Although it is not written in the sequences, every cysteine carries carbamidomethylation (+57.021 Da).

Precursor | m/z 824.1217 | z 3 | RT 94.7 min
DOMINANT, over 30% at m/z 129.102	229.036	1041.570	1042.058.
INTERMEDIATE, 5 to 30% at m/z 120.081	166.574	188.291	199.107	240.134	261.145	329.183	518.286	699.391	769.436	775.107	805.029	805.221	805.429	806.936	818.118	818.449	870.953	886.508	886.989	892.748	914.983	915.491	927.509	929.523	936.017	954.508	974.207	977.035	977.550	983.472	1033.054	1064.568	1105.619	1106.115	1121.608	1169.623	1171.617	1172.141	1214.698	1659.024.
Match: KTLQEVTQLSQEAQRIVEKLE (0.98)
PTMs: none
Chemical formula: C106H184N30O37
Error: -0.2 ppm
Explained intensity: 37%
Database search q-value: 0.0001
Protein's organism: Homo sapiens
Stretches of unproven order: T2-L3, Q4-E5, T7-Q11, E12-R15, L20-E21
Fragment assignments: y2 261.15, int VTQ 329.18, y4 518.29, b6 699.39, parent-18^3+ 818.12, parent-17^3+ 818.45, b15^2+ 870.95, b16^2+ 927.51, y16^2+ 936.02, b17^2+ 977.04, b18-17^2+ 1033.05, b18^2+ 1041.57, y18^2+ 1064.57, b19^2+ 1105.62, b19^2+ iso1 1106.12, y20^2+ 1171.62, y10 1214.70

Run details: Organism: Homo sapiens. Protease for the digest: Lys-N. Peptides were fragmented with HCD and the spectra were recorded on Orbitrap Eclipse.